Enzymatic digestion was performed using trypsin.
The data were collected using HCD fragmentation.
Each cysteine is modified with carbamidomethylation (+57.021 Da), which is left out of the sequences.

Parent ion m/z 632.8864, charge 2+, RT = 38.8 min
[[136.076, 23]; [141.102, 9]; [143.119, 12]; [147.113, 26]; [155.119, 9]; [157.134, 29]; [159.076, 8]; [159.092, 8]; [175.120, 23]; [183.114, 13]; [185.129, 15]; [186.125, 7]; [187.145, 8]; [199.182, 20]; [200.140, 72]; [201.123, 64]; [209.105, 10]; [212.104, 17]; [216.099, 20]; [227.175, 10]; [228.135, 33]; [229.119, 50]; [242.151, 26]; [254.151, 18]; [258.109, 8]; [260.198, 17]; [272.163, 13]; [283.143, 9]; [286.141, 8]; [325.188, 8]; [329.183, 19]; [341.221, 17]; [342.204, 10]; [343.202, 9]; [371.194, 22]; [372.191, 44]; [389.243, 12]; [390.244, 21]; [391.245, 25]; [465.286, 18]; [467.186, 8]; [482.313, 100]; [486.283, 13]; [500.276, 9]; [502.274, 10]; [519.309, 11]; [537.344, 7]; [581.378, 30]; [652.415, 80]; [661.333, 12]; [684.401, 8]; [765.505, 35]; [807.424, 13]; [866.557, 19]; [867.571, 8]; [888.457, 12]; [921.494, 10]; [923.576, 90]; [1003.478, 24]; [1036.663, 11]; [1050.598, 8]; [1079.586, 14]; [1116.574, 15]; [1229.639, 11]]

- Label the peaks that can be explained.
  157.134 int(IA-CO); 159.076 int(GT); 175.120 y1; 185.129 int(IA); 199.182 int(LI-CO); 201.123 a2; 227.175 int(LI); 229.119 b2; 254.151 int(IGT-H2O); 272.163 int(IGT); 342.204 b3; 343.202 int(GTIA); 465.286 y4-NH3; 482.313 y4; 500.276 b5; 581.378 y5; 652.415 y6; 684.401 b7; 765.505 y7; 866.557 y8; 923.576 y9; 1036.663 y10

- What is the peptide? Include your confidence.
  - DLIGTIAVPPLR: 99%
Probable co-eluting peptide: NLIISQLIDNINEDRK, 3+, precursor 633.35. Ions: 147.113 y1; 228.135 b2; 341.221 b3; 661.333 y5; 888.457 y7; 1116.574 y9